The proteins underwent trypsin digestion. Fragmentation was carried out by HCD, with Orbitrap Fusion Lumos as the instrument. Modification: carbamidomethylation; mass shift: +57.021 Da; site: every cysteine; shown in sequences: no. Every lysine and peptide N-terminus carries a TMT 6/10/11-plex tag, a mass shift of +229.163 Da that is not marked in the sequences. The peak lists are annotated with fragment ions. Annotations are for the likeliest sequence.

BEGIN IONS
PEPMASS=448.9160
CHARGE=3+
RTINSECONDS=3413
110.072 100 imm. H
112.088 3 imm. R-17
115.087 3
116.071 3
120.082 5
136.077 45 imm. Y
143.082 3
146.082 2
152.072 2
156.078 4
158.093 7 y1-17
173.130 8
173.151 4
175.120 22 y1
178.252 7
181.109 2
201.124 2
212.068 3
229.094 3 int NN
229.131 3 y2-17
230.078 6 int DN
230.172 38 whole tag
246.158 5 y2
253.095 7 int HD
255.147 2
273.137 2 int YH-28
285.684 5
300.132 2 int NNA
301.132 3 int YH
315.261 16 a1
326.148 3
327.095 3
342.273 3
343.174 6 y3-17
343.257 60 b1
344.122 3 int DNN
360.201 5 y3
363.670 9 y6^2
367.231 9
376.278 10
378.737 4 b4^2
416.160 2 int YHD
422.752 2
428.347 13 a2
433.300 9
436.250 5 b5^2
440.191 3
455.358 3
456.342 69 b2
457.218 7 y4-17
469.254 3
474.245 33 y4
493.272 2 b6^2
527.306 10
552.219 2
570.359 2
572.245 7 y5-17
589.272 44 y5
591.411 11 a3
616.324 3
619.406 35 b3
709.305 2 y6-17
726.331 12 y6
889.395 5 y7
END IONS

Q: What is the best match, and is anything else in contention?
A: LIYHDNNAR
ID confidence: secure, 99%

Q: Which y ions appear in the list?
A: y1, y2, y3, y4, y5, y6 and y7.